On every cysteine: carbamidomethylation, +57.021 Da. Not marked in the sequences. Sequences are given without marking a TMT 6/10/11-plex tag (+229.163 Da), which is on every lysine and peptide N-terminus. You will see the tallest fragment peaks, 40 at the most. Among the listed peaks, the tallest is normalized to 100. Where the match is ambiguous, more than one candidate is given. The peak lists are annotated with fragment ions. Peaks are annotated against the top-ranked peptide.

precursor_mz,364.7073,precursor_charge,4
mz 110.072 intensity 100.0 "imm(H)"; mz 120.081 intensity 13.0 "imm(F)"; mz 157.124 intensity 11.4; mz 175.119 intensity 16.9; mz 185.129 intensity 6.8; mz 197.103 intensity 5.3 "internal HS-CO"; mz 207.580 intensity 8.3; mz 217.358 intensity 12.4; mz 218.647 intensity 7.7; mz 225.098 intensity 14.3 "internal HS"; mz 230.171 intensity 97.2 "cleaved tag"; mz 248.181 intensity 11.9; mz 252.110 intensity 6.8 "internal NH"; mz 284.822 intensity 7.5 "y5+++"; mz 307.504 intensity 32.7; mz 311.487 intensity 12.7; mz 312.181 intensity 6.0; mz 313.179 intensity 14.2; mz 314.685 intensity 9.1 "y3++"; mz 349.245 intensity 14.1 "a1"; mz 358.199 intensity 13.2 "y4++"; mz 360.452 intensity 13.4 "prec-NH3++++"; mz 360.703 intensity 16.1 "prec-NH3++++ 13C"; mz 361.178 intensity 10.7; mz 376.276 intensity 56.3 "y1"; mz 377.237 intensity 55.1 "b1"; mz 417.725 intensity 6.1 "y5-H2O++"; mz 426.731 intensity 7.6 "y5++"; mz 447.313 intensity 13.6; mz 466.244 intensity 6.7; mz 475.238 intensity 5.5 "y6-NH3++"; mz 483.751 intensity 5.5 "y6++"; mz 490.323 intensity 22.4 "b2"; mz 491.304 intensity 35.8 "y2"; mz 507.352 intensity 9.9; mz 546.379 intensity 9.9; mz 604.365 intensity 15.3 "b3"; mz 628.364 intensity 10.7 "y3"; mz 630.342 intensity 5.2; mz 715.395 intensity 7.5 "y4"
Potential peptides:
1) FLNHSHDK (90%)
Formula: C60[13C]8H104N16[15N]2O17
Monoisotopic mass: 1454.8036 Da
Explained intensity: 73%
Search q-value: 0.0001
Protein: Beta 3-glucosyltransferase (B3glct, A0ABK0LW29)
Protein positions: 409-416
Protein's organism: Rattus norvegicus
Stretches of unproven order: none

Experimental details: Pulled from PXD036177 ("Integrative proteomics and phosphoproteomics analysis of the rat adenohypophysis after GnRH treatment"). Sample source (organism): Rattus norvegicus. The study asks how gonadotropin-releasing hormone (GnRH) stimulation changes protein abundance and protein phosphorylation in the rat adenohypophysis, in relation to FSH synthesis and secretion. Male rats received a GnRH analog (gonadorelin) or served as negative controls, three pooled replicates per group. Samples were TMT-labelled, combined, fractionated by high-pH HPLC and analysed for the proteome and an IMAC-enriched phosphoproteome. Conditions of this sample: material: adenohypophysis; multiplexed conditions: negative control and GnRH (gonadorelin) treated. Cleaved with trypsin. The spectra come from Q Exactive HF, and fragmentation was by HCD.